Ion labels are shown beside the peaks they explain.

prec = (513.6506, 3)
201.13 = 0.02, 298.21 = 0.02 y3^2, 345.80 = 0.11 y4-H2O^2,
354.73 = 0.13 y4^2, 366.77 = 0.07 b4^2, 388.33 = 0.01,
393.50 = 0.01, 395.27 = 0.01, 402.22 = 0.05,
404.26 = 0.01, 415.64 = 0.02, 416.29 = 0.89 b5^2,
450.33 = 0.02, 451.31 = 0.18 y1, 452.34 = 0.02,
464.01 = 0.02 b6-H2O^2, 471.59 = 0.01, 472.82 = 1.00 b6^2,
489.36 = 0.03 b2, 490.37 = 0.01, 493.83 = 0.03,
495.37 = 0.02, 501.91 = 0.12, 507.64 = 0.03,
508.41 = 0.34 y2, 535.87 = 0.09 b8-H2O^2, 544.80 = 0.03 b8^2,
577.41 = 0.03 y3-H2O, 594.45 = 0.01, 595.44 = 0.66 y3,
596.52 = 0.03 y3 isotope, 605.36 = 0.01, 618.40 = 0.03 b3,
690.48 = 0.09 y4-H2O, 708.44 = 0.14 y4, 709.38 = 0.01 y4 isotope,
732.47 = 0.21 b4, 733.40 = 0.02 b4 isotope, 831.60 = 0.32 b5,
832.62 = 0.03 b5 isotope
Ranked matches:
1) [TMTpro]-ALENVLSGK[TMTpro] (confidence 0.99)
Mods: a TMTpro tag on the N-terminus and a TMTpro tag on K9; Share of listed intensity explained: 91%; Backbone bonds with an ion: 7 of 8; Protein's organism: Homo sapiens; Order taken from the database: A1-L2

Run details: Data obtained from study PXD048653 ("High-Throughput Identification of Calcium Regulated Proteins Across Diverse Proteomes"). The biological source of the sample is Homo sapiens. Peptides were generated by digestion with trypsin. Measured on Orbitrap Eclipse (CID). Fragment tolerance: 0.5 m/z.